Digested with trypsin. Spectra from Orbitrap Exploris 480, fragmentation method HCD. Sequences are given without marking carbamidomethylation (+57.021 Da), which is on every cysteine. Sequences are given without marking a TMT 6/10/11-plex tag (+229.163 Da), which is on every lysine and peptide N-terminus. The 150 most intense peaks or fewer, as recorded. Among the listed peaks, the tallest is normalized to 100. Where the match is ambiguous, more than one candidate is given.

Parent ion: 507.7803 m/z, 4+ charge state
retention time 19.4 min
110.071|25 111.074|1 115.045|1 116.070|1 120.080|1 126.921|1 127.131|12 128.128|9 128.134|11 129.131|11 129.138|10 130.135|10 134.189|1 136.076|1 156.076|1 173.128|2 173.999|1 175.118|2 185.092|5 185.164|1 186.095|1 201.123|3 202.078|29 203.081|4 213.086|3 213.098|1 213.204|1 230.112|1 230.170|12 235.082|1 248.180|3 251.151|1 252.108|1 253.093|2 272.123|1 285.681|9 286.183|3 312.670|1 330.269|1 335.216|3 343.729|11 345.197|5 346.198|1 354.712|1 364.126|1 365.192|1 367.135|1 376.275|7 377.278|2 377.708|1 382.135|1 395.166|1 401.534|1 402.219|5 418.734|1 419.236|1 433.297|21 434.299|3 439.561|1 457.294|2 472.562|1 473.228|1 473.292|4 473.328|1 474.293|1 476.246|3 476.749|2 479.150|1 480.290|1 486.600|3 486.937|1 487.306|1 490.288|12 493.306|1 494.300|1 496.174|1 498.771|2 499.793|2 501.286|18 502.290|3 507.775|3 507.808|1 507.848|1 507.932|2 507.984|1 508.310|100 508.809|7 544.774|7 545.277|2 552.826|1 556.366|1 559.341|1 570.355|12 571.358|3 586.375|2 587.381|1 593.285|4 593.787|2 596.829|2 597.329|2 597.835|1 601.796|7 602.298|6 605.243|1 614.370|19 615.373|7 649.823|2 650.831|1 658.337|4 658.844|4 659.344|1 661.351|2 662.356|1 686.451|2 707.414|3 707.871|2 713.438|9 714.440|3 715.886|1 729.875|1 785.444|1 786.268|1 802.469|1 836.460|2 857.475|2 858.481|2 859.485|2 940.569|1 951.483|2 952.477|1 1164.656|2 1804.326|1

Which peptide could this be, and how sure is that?
1. DGVLVINHDEHHGK | firm, 99%

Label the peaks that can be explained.
imm H 110.071
imm H isotope 111.074
tag reporter 127.131
tag reporter 128.128
tag reporter 128.134
tag reporter 129.131
tag reporter 129.138
tag reporter 130.135
intact tag 230.170
int(NH) 252.108
int(HD) 253.093
y3(2+) 285.681
y3(2+) isotope 286.183
b1 345.197
b1 isotope 346.198
int(HDE-18) 364.126
int(INH) 365.192
int(NHD) 367.135
y1 376.275
y1 isotope 377.278
int(HDE) 382.135
y8(3+) 401.534
b2 402.219
y5(2+) 418.734
y5(2+) isotope 419.236
y2 433.297
y2 isotope 434.299
a3 473.292
a3 isotope 474.293
y6(2+) 476.246
y6(2+) isotope 476.749
int(NHDE) 496.174
b3 501.286
b3 isotope 502.290
y7(2+) 544.774
y7(2+) isotope 545.277
y3 570.355
y3 isotope 571.358
a4 586.375
a4 isotope 587.381
y8-17(2+) 593.285
y8-17(2+) isotope 593.787
b9(2+) 596.829
b9(2+) isotope 597.329
b9(2+) 2nd isotope 597.835
y8(2+) 601.796
y8(2+) isotope 602.298
b4 614.370
b4 isotope 615.373
y9-17(2+) 649.823
y9(2+) 658.337
y9(2+) isotope 658.844
y9(2+) 2nd isotope 659.344
b10(2+) 661.351
y4 707.414
y10(2+) 707.871
b5 713.438
b5 isotope 714.440
b11(2+) 729.875
y5 836.460
b7 940.569
y6 951.483

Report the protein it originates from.
Glycerophosphodiester phosphodiesterase (EG352_20670, A0AAD1DX78, Chryseobacterium indologenes), residues 63 to 76; number of other genes with the same peptide: 1.

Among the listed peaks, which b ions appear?
b1, b2, b3, b4, b5, b7, b9, b10 and b11.